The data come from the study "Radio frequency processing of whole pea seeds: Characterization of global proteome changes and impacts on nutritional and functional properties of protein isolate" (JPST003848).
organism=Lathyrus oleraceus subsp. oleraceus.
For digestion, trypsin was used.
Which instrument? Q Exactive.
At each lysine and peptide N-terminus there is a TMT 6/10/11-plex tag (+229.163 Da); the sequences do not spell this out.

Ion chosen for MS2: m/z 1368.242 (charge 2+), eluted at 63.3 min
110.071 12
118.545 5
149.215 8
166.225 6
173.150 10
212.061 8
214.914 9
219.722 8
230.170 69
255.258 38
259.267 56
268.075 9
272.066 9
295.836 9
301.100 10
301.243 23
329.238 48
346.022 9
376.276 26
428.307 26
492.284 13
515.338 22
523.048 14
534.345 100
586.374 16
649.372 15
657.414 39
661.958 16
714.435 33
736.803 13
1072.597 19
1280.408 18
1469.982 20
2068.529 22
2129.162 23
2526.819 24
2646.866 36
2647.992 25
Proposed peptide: VVSAAGWTATHYATQLTVDGTK
Assignment confidence: 0.90
Modifications: only the fixed ones; Bond coverage: 10 of 21; Protein's organism: Pisum sativum; Measured neutral mass: 2734.469 Da
Peak annotations: immonium H 110.071; intact tag 230.170; a1 301.243; b1 329.238; y1 376.276; b2 428.307; b3 515.338; y3 534.345; b4 586.374; y4 649.372; b5 657.414; b6 714.435; b9 1072.597